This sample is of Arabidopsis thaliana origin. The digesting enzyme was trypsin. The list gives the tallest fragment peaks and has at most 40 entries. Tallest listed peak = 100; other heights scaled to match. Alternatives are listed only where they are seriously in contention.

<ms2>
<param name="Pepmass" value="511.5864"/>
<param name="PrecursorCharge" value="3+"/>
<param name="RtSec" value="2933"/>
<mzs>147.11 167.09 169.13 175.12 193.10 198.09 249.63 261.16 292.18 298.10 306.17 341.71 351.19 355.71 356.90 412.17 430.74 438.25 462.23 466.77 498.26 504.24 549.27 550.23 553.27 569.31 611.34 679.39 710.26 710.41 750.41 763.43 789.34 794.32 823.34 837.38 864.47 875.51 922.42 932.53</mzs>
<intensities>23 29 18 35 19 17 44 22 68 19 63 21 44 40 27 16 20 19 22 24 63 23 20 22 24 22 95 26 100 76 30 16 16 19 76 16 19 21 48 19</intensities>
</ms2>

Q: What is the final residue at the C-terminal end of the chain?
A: Lysine [K].

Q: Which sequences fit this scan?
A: GRHFLVIC[+57.0215]C[+57.0215]ENK
Estimated confidence: very strong, 99%

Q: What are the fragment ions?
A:
- y5, 710.26
- b5, 611.34
- y6, 823.34
- b6, 710.41
- b4, 498.26
- b5++, 306.17
- y7, 922.42
- b3, 351.19
- b4++, 249.63
- b6++, 355.71
- b3-H2O++, 167.09
- y1, 147.11
- y4, 550.23
- y2, 261.16
- y6++, 412.17

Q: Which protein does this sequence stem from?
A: Transducin/WD40 repeat-like superfamily protein (TWD40-2, F4KIH8), residues 132 to 143; the same sequence is also encoded elsewhere (other genes: 5).

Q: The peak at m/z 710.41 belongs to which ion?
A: m/z 710.41 corresponds to b6, i.e. the first 6 residues (GRHFLV), charge 1+.